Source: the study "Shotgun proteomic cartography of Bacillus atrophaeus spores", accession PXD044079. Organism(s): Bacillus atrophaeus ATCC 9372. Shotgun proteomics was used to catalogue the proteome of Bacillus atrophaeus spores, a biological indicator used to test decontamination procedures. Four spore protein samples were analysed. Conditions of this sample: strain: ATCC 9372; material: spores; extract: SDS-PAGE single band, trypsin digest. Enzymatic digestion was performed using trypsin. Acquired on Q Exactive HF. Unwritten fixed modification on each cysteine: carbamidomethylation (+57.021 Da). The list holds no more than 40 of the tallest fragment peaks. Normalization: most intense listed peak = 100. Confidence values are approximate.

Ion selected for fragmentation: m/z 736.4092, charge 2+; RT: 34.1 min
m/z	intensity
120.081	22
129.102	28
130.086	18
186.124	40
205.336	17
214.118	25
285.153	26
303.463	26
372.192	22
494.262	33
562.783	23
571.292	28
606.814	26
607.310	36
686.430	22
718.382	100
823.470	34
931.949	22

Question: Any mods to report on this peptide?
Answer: No, there is none to report.

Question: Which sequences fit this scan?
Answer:
1. NVALNHHINQALK [firm, 99%]

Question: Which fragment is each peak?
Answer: y1-H2O 129.102 | y1-NH3 130.086 | a2 186.124 | b2 214.118 | b3 285.153 | b5-H2O 494.262 | b10-NH3++ 562.783 | b10++ 571.292 | b11++ 606.814 | y6 686.430 | y7 823.470